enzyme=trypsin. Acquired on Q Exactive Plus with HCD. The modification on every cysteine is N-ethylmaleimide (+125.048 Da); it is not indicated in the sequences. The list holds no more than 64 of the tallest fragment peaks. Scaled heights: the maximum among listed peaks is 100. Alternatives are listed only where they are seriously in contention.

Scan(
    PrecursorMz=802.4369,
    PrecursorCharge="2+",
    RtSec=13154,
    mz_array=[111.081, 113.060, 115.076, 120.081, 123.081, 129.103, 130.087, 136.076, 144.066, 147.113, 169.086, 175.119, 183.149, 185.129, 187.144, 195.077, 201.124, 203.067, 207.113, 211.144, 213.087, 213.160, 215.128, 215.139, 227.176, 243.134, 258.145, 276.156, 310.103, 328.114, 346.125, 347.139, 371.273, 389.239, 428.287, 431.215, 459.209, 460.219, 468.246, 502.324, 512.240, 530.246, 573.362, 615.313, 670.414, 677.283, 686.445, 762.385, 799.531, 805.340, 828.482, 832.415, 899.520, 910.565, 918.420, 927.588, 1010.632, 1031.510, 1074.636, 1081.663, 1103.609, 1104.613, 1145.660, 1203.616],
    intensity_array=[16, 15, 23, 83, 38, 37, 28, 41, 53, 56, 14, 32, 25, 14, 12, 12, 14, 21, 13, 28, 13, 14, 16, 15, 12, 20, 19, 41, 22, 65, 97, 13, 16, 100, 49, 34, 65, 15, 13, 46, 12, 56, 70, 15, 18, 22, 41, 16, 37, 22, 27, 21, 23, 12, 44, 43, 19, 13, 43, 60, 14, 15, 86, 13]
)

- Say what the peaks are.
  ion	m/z
y1-H2O	129.103
y1-NH3	130.087
b1	144.066
y1	147.113
int IA	185.129
int SD	203.067
b2-H2O	213.087
int LE-CO	215.139
int LI	227.176
int LE	243.134
y2-H2O	258.145
y2	276.156
b3-H2O	328.114
b3	346.125
int AM(ox)Q	347.139
y3	389.239
a4	431.215
b4	459.209
y4	502.324
b5-H2O	512.240
b5	530.246
y5	573.362
b6	677.283
y6	686.445
y7	799.531
b7	805.340
y8-NH3	910.565
b8	918.420
y8	927.588
y9-CH4SO	1010.632
b9	1031.510
y10-CH4SO	1081.663
y10	1145.660

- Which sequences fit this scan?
  (ac)-TSDIAM(ox)QLIAILEK, high, 99%

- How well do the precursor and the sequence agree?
  The expected m/z is 802.4342, making the error +3.4 ppm.